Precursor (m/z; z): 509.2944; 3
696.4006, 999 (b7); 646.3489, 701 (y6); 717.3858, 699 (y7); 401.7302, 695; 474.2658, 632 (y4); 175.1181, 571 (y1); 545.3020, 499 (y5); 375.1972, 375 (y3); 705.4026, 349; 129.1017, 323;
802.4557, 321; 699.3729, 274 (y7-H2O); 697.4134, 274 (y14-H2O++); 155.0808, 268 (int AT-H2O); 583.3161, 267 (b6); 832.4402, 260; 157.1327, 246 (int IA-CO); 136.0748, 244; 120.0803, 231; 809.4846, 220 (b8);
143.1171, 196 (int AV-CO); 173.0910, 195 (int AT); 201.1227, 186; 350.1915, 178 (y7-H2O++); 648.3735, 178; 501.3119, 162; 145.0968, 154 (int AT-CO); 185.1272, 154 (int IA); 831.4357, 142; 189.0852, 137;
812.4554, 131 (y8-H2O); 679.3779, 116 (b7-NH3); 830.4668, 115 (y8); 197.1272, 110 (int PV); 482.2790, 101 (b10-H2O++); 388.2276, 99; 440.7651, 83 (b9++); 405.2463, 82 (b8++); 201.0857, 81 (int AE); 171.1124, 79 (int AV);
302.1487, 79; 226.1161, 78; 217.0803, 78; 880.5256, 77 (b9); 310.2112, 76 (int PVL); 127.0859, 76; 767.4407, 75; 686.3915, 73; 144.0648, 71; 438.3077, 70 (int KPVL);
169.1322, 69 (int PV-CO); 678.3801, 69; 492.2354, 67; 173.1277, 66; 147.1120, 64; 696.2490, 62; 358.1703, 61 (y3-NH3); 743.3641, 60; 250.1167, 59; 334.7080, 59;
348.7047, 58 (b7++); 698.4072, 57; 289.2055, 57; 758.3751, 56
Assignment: NGSKPVLIATAVAER
Match probability: 0.99
Other contenders: none
Molecular formula: C66H116N20O21; Precursor error: -0.7 ppm; Share of listed intensity explained: 64%; Cleavages seen: 8 of 14; Measured neutral mass: 1524.861 Da

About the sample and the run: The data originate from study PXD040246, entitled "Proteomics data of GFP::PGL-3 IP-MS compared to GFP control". Sampled organism(s): Caenorhabditis elegans. Conditions of this sample: material: embryos; treatment: heat stress (26 °C); extract: GFP-Trap immunoprecipitation. Protein cleavage by trypsin. Fragmentation was carried out by HCD, with Orbitrap Exploris 480 as the instrument.